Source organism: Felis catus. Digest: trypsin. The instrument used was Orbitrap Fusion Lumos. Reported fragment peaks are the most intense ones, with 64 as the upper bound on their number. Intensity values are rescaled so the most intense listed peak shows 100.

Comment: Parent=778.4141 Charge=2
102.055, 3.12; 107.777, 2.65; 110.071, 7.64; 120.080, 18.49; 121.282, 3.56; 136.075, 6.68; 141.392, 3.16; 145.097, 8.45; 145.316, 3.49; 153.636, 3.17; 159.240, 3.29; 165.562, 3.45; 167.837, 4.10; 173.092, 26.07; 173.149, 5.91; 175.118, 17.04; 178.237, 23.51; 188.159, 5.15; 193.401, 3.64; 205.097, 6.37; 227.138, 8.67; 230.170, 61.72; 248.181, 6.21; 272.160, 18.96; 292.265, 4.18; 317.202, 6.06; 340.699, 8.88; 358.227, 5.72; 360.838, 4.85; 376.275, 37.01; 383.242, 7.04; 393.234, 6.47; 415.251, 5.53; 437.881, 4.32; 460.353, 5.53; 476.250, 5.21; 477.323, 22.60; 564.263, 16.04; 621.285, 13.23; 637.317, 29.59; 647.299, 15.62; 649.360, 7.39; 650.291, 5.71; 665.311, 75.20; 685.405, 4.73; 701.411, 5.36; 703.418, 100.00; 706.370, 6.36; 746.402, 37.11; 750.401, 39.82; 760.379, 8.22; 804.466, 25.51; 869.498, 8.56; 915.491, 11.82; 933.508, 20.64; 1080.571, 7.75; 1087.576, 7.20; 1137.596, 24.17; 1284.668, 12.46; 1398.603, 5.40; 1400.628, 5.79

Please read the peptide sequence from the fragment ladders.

The precursor at m/z 778.4141, charge 2+, has a neutral mass of 1554.814 Da.

The y series goes from the C-terminus, and its starting value is water plus a proton (19.018):
y1 376.275: +357.257 = K(+229.16)
y2 477.323: +101.048 = T
y4 703.418: +226.095 = possibly E + P
y5 804.466: +101.048 = T
y6 933.508: +129.042 = E
y7 1080.571: +147.063 = F
y8 1137.596: +57.025 = G
y9 1284.668: +147.072 = F
From the end of the y ladder to the whole peptide (MH+): 271.15 = a gap, left open

Take a proton (1.007) as the start and read the b series from the N-terminus:
b2 173.092: +172.085 = possibly A + T
b3 272.160: +99.068 = V
b5 476.250: +204.090 = possibly F + G

What the steps support is {172.085}VFGFET{226.095}TK(+229.16); they leave the rest open.

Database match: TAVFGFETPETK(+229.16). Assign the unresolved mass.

Gap 172.085 -> TA (172.085)
Gap 226.095 -> PE (226.095)
Its calculated mass is 1554.813 Da, and the precursor gives 1554.814.

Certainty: 99%
Marked peaks: 703.418 y4 | 230.170 whole tag | 376.275 y1 | 173.092 b2 | 804.466 y5 | 1137.596 y8 | 477.323 y2 | 933.508 y6 | 272.160 b3 | 120.080 imm F | 1284.668 y9 | 915.491 y6-H2O | 145.097 a2 | 1080.571 y7 | 476.250 b5 | 685.405 y4-H2O | 102.055 imm E